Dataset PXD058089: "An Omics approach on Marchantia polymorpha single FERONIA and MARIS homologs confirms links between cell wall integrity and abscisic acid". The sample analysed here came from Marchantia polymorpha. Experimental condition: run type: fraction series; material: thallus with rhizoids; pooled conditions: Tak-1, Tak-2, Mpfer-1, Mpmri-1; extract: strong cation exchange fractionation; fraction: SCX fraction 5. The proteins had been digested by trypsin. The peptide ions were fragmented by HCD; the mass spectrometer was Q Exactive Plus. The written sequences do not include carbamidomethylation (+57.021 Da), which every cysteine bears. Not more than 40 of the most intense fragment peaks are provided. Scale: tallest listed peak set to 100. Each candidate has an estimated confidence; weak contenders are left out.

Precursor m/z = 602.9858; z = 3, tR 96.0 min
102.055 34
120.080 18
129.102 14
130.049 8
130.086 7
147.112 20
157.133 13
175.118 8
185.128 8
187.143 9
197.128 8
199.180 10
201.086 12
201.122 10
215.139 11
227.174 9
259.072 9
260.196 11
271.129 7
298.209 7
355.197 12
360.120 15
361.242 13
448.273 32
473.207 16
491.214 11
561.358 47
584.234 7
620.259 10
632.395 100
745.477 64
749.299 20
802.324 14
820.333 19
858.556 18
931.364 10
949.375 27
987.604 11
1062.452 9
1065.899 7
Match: EM[Oxidation]TLEEAELLALSTLK
Match confidence: 99%
Alternative assignments: nothing close
Modifications: oxidation on M2 | Formula: C78H135N17O29S | Mass error: +1.3 ppm | Explained intensity: 90% | Neutral mass: 1805.936 Da | Stretches of unproven order: E1-L4
Fragment assignments:
a1: 102.055
y1-18: 129.102
y1-17: 130.086
y1: 147.112
internal LA-28: 157.133
internal LA: 185.128
internal TL-28: 187.143
internal TL-18: 197.128
internal LL-28: 199.180
internal EA: 201.086
internal LS: 201.122
internal TL: 215.139
internal LL: 227.174
b2-18: 259.072
y2: 260.196
internal LLA: 298.209
b3-18: 360.120
y3: 361.242
y4: 448.273
b4-18: 473.207
b4: 491.214
y5: 561.358
b5: 620.259
y6: 632.395
y7: 745.477
b6: 749.299
b7-18: 802.324
b7: 820.333
y8: 858.556
b8-18: 931.364
b8: 949.375
y9: 987.604
b9: 1062.452